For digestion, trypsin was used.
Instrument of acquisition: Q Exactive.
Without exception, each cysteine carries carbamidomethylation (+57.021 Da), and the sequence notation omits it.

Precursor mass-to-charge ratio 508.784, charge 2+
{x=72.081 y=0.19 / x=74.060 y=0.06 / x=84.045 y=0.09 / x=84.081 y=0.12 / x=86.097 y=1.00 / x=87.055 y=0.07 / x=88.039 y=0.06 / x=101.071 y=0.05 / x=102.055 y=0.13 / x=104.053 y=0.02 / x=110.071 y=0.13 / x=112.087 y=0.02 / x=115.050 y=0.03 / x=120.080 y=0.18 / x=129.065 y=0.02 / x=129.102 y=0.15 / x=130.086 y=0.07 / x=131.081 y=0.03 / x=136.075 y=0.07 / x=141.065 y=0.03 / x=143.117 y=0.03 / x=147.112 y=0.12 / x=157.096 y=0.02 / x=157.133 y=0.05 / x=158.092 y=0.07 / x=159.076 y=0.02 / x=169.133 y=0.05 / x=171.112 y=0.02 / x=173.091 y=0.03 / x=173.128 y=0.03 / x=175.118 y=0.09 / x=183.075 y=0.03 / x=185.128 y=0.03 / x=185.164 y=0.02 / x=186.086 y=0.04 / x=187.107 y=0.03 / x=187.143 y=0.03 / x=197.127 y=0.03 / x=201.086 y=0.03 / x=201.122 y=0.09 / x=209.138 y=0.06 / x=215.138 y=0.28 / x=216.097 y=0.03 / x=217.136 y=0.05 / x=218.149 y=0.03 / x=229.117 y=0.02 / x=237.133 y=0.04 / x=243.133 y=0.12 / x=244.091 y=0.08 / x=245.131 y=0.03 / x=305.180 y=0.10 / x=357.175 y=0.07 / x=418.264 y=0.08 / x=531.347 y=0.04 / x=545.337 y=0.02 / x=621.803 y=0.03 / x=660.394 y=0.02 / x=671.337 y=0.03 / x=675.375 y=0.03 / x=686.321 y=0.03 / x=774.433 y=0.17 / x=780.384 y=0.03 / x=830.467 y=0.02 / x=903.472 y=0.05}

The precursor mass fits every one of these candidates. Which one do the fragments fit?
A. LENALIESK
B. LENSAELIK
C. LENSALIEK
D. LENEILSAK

LENEILSAK, choice D.

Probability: 99%
Annotated peaks:
- y1 +K, 147.112
- y2 +A, 218.149
- y3 +S, 305.180
- y4 +L, 418.264
- y5 +I, 531.347
- y6 +E, 660.394
- y7 +N, 774.433
- y8 +E, 903.472
- b2 +LE, 243.133
- b3 +N, 357.175
- y1-H2O, 129.102
- y1-NH3, 130.086
- y2-NH3, 201.122
- a2, 215.138
- internal SA-CO, 131.081
- internal SA-H2O, 141.065
- internal SA, 159.076
- internal EN-CO, 216.097
- internal EN, 244.091
- imm. E-H2O, 84.045
- imm. K-NH3, 84.081
- imm. L/I, 86.097
- imm. N, 87.055
- imm. E, 102.055